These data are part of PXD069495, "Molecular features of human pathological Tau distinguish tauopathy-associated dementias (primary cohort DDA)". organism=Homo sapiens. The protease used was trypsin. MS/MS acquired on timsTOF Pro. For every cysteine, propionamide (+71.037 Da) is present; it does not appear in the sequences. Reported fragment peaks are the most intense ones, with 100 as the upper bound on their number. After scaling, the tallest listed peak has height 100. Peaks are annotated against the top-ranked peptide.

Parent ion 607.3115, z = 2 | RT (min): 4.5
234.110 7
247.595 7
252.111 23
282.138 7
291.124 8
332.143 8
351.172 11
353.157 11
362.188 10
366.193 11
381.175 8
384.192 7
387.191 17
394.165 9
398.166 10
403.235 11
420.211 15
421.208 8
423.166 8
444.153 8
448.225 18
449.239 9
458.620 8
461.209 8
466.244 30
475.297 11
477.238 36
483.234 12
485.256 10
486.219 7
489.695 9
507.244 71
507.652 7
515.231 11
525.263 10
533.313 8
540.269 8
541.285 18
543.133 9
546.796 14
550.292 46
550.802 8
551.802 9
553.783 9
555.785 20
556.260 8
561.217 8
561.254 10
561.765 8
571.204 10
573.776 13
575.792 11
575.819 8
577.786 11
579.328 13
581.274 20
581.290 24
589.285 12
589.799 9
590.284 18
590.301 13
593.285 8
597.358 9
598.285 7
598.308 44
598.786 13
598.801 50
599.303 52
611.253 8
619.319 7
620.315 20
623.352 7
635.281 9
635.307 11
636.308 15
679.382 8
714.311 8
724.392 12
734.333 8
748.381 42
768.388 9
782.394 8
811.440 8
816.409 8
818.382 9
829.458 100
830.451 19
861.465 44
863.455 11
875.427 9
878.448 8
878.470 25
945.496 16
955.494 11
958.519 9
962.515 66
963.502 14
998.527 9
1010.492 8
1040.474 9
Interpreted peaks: 420.21 -> y4, 507.24 -> y5, 635.31 -> y6, 748.38 -> y7, 861.47 -> y8, 962.52 -> y9, 550.29 -> y10^2, 252.11 -> b2, 353.16 -> b3, 466.24 -> b4, 579.33 -> b5, 1010.49 -> b9, 945.50 -> y9-NH3, 541.29 -> y10-H2O^2, 448.23 -> b4-H2O, 525.26 -> b10-H2O^2, 598.31 -> precursor-H2O^2, 598.80 -> precursor-NH3^2, 599.30 -> precursor-NH3^2 M+1
First choice: NHTLLQSSEGK
Match confidence: 0.99
Mods: none
Intensity explained: 38%
Bonds covered: 8 of 10
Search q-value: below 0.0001